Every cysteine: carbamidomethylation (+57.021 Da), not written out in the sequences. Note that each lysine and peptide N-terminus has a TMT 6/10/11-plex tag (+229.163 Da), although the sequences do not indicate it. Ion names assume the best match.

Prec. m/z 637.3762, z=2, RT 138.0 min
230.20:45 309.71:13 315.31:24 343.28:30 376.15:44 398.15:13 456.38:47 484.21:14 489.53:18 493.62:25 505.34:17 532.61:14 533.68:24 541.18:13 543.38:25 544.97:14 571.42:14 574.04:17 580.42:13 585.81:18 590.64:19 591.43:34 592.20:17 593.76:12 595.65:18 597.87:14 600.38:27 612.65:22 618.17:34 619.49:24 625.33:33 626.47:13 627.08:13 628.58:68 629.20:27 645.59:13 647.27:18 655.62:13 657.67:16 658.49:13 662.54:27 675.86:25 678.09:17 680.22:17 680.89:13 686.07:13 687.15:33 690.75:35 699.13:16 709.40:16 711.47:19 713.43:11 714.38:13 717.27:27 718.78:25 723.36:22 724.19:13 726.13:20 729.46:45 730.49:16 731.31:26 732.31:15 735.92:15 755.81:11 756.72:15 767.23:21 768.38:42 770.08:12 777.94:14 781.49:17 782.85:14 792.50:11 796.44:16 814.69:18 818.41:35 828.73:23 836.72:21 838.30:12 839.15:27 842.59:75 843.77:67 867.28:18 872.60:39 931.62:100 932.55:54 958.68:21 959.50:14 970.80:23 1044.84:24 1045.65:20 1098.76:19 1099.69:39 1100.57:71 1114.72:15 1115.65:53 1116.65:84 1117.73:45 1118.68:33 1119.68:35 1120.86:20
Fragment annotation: 315.31 is a1, 343.28 is b1, 456.38 is b2, 543.38 is b3, 628.58 is precursor-H2O(2+), 711.47 is b4-H2O, 713.43 is y5-H2O, 714.38 is y5-NH3, 729.46 is b4, 730.49 is b4 M+1, 818.41 is y6, 842.59 is b5, 931.62 is y7, 932.55 is y7 M+1, 1099.69 is b7
Likeliest peptide: LLSWLQER
Est. probability: 0.99
Chemical formula: C56[13C]4H97N14[15N]O15 | Precursor error: -1.1 ppm | Cleavages seen: 6 of 7 | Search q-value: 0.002 | Protein: Inositol 1,4,5-trisphosphate receptor-interacting protein-like 2 (ITPRIPL2, Q3MIP1) | Organism: Homo sapiens

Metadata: Taxon: Homo sapiens. Enzymatic digestion was performed using trypsin. Acquired on Orbitrap Fusion with CID. Expect fragment mass errors of up to 0.5 m/z.